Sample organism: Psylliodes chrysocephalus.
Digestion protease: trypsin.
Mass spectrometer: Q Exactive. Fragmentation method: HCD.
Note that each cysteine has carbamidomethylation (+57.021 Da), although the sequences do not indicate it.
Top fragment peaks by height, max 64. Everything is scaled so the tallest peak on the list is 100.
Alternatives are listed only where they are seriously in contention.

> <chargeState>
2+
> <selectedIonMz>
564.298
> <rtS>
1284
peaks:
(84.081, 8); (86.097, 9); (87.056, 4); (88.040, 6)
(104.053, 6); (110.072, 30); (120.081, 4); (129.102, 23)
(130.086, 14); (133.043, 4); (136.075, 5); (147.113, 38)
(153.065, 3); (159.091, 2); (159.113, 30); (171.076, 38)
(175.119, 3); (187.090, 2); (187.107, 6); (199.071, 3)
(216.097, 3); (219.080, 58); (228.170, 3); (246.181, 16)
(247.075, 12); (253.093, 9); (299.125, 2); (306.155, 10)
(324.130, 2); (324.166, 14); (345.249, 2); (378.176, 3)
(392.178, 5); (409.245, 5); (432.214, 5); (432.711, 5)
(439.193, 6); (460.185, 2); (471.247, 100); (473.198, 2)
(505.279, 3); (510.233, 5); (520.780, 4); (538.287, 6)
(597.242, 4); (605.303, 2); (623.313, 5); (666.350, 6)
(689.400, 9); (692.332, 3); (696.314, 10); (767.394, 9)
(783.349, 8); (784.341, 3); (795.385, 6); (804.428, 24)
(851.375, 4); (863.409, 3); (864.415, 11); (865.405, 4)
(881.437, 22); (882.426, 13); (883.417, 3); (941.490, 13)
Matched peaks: 147.113 -> y1 +K, 246.181 -> y2 +V, 345.249 -> y3 +V, 505.279 -> y4 +C, 689.400 -> y6 +AL, 804.428 -> y7 +D, 941.490 -> y8 +H, 471.247 -> y8^2, 520.780 -> y9^2 +V, 187.107 -> b2 +SV, 324.166 -> b3 +H, 439.193 -> b4 +D, 510.233 -> b5 +A, 623.313 -> b6 +L, 783.349 -> b7 +C, 392.178 -> b7^2, 129.102 -> y1-18, 130.086 -> y1-17, 228.170 -> y2-18, 306.155 -> b3-18, 605.303 -> b6-18, 159.113 -> a2, 253.093 -> int(HD), 324.130 -> int(HDA), 460.185 -> int(DALC), 84.081 -> imm K-17, 86.097 -> imm L/I, 88.040 -> imm D, 110.072 -> imm H, 133.043 -> imm C(cam)
Best candidate: SVHDALCVVK, probability 99%
Calculated mass: 1126.5805 Da
Explained intensity: 60%
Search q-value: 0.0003
From protein: T-complex protein 1 subunit alpha (PSYICH_LOCUS13950, A0A9P0D6S4)
Likely also present: DMNTQEYVK [z=2] - 247.075 -> b2, 409.245 -> y3, 538.287 -> y4, 767.394 -> y6, 881.437 -> y7